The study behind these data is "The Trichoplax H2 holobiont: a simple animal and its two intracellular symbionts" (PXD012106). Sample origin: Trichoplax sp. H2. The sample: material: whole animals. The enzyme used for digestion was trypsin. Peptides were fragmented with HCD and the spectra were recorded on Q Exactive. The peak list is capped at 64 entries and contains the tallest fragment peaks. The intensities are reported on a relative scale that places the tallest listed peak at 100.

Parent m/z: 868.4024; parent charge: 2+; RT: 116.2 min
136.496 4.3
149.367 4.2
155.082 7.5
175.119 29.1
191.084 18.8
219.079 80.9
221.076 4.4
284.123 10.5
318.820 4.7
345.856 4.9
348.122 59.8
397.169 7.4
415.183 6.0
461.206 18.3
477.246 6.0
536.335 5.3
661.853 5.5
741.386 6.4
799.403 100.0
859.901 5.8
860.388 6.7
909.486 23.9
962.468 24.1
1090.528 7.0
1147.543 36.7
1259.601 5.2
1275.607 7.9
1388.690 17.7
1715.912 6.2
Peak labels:
  175.119 y1 +R
  799.403 y7
  962.468 y8 +Y
  1090.528 y9 +Q
  1147.543 y10 +G
  1275.607 y11 +Q
  1388.690 y12 +L
  219.079 b2 +M[+15.9949]A
  348.122 b3 +E
  461.206 b4 +L
  155.082 b2-64
  284.123 b3-64
  191.084 a2
  859.901 precursor-17(2+)
Interpretation: M[+15.9949]AELQGQYPQGNLDR (90%)
Mods: oxidation on M1; Intensity explained: 81%; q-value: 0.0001; Observed mass: 1734.790 Da; Order not shown by the fragments: M1-A2, P9-D14